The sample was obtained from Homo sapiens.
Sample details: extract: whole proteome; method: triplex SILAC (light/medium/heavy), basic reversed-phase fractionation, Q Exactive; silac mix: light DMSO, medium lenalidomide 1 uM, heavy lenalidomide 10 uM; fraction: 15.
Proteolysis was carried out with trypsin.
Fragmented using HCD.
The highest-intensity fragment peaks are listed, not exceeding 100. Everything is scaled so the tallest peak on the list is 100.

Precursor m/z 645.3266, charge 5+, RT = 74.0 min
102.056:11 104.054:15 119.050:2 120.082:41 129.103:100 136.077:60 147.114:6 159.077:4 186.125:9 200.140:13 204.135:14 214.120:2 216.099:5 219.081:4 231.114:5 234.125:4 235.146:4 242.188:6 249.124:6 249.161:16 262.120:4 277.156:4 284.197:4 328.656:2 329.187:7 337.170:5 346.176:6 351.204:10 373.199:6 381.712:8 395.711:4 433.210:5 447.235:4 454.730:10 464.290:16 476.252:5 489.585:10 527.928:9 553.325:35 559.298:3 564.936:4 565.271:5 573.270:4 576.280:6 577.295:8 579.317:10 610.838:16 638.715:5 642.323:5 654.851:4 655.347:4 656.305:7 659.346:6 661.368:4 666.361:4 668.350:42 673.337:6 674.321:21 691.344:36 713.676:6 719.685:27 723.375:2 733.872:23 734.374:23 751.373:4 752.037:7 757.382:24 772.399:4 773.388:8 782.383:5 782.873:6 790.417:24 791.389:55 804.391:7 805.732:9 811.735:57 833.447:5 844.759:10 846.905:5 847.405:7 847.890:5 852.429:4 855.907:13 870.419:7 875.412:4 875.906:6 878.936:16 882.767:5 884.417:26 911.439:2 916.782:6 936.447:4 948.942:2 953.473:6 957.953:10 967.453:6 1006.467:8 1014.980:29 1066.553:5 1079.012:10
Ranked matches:
1. AKEFTNVYIKNFGEDMDDERLKDLFGK (confidence 99%)
Precursor error: +8.2 ppm | Protein match: Polyadenylate-binding protein 1 (PABPC1, P11940) | Order not shown by the fragments: A1-K2, E19-K22
Explained peaks:
m/z 129.103: y1-18
m/z 136.077: imm Y
m/z 811.735: y20^3
m/z 791.389: y13^2
m/z 668.350: y11^2
m/z 120.082: imm F
m/z 691.344: b6
m/z 553.325: y9^2
m/z 1014.980: y17^2
m/z 719.685: y18^3
m/z 884.417: y15^2
m/z 757.382: y19^3
m/z 790.417: b7
m/z 733.872: y12^2
m/z 734.374: y12^2+i
m/z 674.321: b6-17
m/z 464.290: y4
m/z 249.161: internal YI-28
m/z 878.936: b15^2
m/z 610.838: y10^2
m/z 104.054: imm M
m/z 204.135: y2
m/z 855.907: y14^2
m/z 200.140: b2
m/z 102.056: imm E
m/z 957.953: y16^2
m/z 844.759: y21^3
m/z 579.317: y5
m/z 351.204: y3
m/z 489.585: y12^3
m/z 186.125: y2-18
m/z 527.928: y13^3
m/z 1006.467: y17-17^2
m/z 577.295: b5
m/z 773.388: b7-17
m/z 870.419: b15-17^2
m/z 329.187: b3
m/z 847.405: y14-18^2+i
m/z 953.473: b8
m/z 242.188: internal IK
m/z 875.906: y15-17^2
m/z 346.176: b6^2
m/z 659.346: y11-18^2
m/z 673.337: b6-18
m/z 782.873: y13-17^2
m/z 249.124: internal FT
m/z 147.114: y1
m/z 476.252: b4
m/z 1066.553: b9
m/z 231.114: internal FT-18
m/z 216.099: internal TN
m/z 782.383: y13-18^2
m/z 433.210: internal DLFG
m/z 846.905: y14-18^2
m/z 882.767: y22^3
m/z 337.170: b6-18^2
m/z 936.447: b8-17
m/z 772.399: b7-18
m/z 234.125: internal NF-28
m/z 654.851: b11^2
m/z 875.412: y15-18^2
m/z 277.156: internal YI
m/z 395.711: b7^2
m/z 262.120: internal NF
m/z 447.235: internal KNFG
m/z 214.120: internal NV
m/z 948.942: y16-18^2